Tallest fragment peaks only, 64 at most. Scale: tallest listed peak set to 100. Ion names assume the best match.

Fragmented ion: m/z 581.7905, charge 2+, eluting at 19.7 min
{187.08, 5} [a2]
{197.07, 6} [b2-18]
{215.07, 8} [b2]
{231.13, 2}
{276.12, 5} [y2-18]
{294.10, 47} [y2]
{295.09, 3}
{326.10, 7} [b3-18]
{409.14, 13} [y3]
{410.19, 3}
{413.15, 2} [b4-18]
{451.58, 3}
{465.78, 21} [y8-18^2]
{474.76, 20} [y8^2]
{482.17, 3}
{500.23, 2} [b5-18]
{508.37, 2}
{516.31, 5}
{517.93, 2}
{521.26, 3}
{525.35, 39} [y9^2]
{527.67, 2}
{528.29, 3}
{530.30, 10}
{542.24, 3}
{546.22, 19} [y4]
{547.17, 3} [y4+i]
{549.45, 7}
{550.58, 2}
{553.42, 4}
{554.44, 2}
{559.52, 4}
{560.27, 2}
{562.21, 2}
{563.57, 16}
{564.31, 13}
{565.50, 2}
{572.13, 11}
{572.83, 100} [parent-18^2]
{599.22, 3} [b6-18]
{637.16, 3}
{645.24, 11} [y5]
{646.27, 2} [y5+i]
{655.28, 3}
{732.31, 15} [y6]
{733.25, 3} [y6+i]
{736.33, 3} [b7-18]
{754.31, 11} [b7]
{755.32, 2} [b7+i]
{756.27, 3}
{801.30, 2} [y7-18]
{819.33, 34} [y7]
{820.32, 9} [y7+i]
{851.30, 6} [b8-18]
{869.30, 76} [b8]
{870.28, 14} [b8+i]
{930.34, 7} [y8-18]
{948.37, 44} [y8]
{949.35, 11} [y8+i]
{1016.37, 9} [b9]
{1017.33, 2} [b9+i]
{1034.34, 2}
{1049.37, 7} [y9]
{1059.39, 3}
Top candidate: LTESSVHDFK
Chance of being right: 0.99
Formula: C51H79N13O18
Mass error: -0.1 ppm
Cleavages seen: 9 of 9
Neutral mass: 1161.566 Da
Residues whose order the peaks leave open: none

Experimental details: Conditions of this sample: run type: standard; material: synthetic tryptic peptide pool. Instrument: Orbitrap Fusion ETD; fragmentation: CID. Expect fragment mass errors of up to 0.5 m/z. These are synthetic peptides, not a digest.